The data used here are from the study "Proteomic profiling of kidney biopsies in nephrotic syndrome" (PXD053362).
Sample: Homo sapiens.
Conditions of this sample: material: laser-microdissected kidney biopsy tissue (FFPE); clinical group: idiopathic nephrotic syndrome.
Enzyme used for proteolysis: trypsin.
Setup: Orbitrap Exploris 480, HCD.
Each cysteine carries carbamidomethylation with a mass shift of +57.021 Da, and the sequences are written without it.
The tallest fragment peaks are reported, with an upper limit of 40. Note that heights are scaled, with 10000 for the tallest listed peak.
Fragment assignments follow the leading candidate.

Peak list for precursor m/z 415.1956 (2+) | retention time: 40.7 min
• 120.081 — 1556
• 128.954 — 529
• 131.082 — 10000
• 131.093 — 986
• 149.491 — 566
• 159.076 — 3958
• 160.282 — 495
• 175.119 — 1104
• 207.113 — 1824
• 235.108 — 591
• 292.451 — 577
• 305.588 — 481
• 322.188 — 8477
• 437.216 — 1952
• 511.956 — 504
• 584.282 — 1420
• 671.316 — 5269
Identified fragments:
y1 +R: 175.119
y2 +F: 322.188
y3 +D: 437.216
y4 +F: 584.282
y5 +S: 671.316
b2 +SA: 159.076
a2: 131.082
int(SF-28): 207.113
int(SF): 235.108
F immonium: 120.081
Rank 1: SASFDFR
Match probability: 99%
Next best: none
Mods: none
Theoretical neutral mass: 828.3766 Da
Precursor error: +0.0 ppm
Cleavages seen: 5 of 6
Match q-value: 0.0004
From protein: Aminoacylase-1 (ACY1, Q03154)
Protein positions: 270-276
Stretches of unproven order: S1-A2